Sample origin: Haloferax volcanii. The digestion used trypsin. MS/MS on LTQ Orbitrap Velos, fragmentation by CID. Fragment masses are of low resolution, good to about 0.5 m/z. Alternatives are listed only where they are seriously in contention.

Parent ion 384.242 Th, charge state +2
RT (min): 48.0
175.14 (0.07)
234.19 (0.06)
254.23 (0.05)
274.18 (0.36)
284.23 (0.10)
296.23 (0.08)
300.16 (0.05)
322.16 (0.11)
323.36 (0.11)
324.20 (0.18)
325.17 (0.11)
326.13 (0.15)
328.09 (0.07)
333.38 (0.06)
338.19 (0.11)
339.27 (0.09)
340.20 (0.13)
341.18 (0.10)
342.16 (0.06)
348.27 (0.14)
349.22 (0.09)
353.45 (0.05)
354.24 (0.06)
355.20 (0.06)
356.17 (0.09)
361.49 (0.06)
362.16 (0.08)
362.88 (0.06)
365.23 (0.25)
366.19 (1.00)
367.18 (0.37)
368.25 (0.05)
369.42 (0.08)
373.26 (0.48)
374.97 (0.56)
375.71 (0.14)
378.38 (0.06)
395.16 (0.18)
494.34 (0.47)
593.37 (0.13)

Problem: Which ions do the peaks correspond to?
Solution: 175.14 is y1, 274.18 is y2, 373.26 is y3, 395.16 is b4, 494.34 is b5, 593.37 is b6, 254.23 is a3, 374.97 is parent-18(2+)

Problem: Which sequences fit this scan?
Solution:
#1 [Gln->pyro-Glu]-QGIIVVR (prob. 0.95)

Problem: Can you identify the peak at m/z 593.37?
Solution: At m/z 593.37: b6, corresponding to the first 6 residues (QGIIVV), charge 1+.